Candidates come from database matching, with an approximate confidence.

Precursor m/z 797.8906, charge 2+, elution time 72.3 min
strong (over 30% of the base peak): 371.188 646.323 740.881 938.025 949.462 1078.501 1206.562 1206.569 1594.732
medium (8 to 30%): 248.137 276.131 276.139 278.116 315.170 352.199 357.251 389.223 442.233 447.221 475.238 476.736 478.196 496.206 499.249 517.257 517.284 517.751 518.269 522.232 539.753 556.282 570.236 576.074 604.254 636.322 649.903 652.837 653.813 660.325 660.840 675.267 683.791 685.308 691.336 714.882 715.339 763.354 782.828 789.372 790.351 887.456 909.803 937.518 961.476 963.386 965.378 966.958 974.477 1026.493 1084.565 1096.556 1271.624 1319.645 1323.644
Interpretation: FQIQEPTFSPDGTK
Certainty: likely, 75%
Could also be: none
Observed mass: 1593.767 Da
Fragment matches: 949.462 [y9]; 646.323 [b5]; 1206.562 [y11]; 1078.501 [b9]; 475.238 [y9++]; 276.131 [b2]; 660.325 [y12++]; 499.249 [y5-H2O]; 389.223 [b3]; 517.284 [b4]; 715.339 [y13-H2O++]; 517.257 [y5]; 789.372 [parent-NH3++]; 248.137 [a2]; 539.753 [y10++]; 1319.645 [y12]; 974.477 [b8-NH3]

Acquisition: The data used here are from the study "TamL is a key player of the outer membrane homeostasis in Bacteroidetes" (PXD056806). Species of origin: Flavobacterium johnsoniae. Sample conditions: medium: CYE medium. The enzyme used for digestion was trypsin. MS used: timsTOF Pro.